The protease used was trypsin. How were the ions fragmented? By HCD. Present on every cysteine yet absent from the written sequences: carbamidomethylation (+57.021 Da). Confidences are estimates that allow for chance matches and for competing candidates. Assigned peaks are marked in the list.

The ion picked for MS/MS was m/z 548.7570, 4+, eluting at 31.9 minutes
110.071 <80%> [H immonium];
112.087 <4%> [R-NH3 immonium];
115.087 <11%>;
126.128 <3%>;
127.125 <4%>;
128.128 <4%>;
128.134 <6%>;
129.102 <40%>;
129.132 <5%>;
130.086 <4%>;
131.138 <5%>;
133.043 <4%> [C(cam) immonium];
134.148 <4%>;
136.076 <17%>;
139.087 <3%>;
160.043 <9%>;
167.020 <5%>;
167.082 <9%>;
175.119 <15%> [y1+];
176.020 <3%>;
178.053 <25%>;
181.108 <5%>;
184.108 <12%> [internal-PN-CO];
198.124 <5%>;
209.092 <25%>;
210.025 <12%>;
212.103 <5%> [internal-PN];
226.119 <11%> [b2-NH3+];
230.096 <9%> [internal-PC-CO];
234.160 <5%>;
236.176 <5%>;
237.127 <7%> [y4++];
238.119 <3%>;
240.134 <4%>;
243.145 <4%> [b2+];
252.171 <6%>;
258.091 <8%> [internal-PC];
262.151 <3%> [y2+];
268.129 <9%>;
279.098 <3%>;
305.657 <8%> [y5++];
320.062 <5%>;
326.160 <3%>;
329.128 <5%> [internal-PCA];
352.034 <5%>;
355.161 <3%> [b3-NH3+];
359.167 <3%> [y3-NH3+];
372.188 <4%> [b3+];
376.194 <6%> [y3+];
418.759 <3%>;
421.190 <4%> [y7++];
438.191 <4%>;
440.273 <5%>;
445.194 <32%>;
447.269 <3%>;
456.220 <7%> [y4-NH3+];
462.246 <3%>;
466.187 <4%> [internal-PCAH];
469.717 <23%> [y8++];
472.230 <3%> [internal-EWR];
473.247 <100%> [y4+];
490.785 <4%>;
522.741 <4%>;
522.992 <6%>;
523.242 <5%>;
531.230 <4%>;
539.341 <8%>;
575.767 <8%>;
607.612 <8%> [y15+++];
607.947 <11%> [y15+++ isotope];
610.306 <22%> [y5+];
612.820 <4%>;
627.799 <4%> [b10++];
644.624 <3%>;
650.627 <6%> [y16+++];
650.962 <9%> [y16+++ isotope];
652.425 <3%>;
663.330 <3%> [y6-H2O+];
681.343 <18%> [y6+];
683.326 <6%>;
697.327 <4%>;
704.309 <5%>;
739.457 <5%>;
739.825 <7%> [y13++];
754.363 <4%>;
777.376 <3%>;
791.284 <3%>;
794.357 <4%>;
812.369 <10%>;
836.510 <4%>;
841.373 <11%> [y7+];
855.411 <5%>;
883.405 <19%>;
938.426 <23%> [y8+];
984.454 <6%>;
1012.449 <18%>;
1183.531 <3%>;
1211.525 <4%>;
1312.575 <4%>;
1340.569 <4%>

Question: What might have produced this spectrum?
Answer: NKEWRPQDAEPCAHPNSR
Estimated probability: 0.98

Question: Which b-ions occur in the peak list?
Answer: b2, b3 and b10.

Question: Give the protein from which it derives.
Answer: Phosphoenolpyruvate carboxykinase, cytosolic [GTP] (Pck1, Q9Z2V4, Mus musculus), residues 388 to 405.

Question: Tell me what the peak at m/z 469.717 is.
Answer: Peak at m/z 469.717, assigned y8++: the last 8 residues (PCAHPNSR), charge 2+.

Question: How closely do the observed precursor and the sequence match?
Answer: By calculation the m/z is 548.7567, which means an error of +0.5 ppm.